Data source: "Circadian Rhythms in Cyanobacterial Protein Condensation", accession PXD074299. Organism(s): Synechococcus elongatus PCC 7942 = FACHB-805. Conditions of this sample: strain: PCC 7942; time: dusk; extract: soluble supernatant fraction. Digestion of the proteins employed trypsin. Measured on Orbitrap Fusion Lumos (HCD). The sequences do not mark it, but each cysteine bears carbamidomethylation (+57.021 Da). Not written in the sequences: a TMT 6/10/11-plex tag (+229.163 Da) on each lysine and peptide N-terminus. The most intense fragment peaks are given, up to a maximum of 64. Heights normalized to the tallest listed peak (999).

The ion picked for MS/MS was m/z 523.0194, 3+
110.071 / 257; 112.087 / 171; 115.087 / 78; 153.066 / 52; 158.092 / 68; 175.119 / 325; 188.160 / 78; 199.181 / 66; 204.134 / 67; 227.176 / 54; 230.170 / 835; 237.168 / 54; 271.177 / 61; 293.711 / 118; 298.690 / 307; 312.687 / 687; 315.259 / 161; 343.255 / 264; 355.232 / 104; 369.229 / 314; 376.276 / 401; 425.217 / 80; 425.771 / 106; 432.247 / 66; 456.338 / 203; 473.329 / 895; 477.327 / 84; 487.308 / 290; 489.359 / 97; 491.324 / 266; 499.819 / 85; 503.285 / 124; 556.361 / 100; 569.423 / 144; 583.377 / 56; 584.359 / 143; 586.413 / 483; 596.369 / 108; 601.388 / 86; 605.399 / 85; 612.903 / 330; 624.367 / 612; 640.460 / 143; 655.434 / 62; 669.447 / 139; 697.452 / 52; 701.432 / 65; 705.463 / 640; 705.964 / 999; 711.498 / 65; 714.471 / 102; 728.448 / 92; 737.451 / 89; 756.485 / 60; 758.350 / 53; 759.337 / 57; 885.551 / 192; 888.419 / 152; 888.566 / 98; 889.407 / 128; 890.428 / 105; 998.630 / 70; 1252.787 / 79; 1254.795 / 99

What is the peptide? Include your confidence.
{"ILIAAGGRPIK": "firm, 99%"}

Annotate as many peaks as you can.
- R-NH3 immonium, 112.087
- intact tag, 230.170
- y3²⁺, 293.711
- a1, 315.259
- b1, 343.255
- y1, 376.276
- b2, 456.338
- y2, 489.359
- b8²⁺, 491.324
- y8²⁺, 499.819
- y9²⁺, 556.361
- b3, 569.423
- y3, 586.413
- y10²⁺, 612.903
- b4, 640.460
- b5, 711.498
- y8, 998.630

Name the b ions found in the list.
b1, b2, b3, b4, b5 and b8.

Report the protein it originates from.
Glutathione reductase (Synpcc7942_0842, Q31PZ6), residues 134 to 144 (not unique: other genes encoding it, 1).